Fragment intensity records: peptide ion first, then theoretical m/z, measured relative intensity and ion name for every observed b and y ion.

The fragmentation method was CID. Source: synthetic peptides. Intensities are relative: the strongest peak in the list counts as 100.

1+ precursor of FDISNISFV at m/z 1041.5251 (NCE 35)
376.187	2	b3
577.262	7	b5
579.314	9	y5
666.346	3	y6
690.346	45	b6
777.378	26	b7
779.430	5	y7
894.457	1	y8
924.446	100	b8

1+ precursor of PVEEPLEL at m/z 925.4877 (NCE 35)
326.171	7	b3
374.229	1	y3
455.214	40	b4
471.281	70	y4
552.266	6	b5
600.324	9	y5
665.350	22	b6
729.367	4	y6
794.393	100	b7

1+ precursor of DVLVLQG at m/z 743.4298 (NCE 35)
317.182	11	y3
328.187	22	b3
416.250	6	y4
427.255	62	b4
529.334	7	y5
540.339	87	b5
668.398	100	b6

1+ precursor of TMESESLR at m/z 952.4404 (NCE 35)
288.203	2	y2
362.138	1	b3
375.235	30	y3
449.170	2	b4
504.278	2	y4
591.310	100	y5
665.245	4	b6
720.352	10	y6
778.329	2	b7
851.393	9	y7

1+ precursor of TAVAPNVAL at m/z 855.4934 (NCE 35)
343.198	1	b4
513.303	100	y5
554.293	8	b6
584.340	43	y6
653.362	71	b7
683.409	13	y7
724.399	52	b8

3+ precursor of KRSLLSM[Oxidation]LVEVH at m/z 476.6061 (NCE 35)
156.077	56	y1
242.132	4	y4²⁺
255.145	67	y2
285.203	24	b2
298.674	7	y5²⁺
299.705	9	b5²⁺
343.221	7	b6²⁺
372.235	20	b3
384.188	36	y3
415.707	24	y7²⁺
416.739	36	b7²⁺
483.256	53	y4
485.319	9	b4
522.815	29	b9²⁺
528.792	7	y9²⁺
572.308	16	y10²⁺
587.337	100	b10²⁺
596.340	87	y5
598.404	44	b5
636.871	84	b11²⁺
650.358	18	y11²⁺
685.436	13	b6
743.376	11	y6
830.408	9	y7
832.471	7	b7

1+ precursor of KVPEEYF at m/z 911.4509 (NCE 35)
454.266	2	b4
458.192	2	y3
583.309	6	b5
684.288	100	y5
746.372	17	b6
783.356	12	y6

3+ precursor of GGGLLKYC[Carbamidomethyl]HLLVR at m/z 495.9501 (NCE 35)
172.072	4	b3
175.119	14	y1
250.681	3	y4²⁺
274.187	13	y2
285.156	22	b4
319.211	15	y5²⁺
345.203	1	b7²⁺
387.271	94	y3
398.240	19	b5
399.226	8	y6²⁺
425.218	1	b8²⁺
480.758	55	y7²⁺
500.355	37	y4
526.335	3	b6
544.805	58	y8²⁺
550.289	54	b10²⁺
601.347	100	y9²⁺
606.832	14	b11²⁺
637.414	25	y5
656.366	10	b12²⁺
657.889	17	y10²⁺
686.400	41	y11²⁺
689.398	7	b7
714.911	3	y12²⁺
797.445	7	y6
849.429	19	b8
960.508	15	y7
986.488	6	b9

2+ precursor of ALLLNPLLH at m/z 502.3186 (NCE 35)
156.077	36	y1
185.128	24	b2
240.152	2	y4²⁺
269.161	12	y2
297.174	5	y5²⁺
298.213	51	b3
353.716	65	y6²⁺
382.245	4	y3
410.258	84	y7²⁺
411.297	40	b4
466.800	13	y8²⁺
479.298	100	y4
525.340	26	b5
593.341	85	y5
706.425	65	y6
735.476	4	b7
819.509	73	y7
848.560	23	b8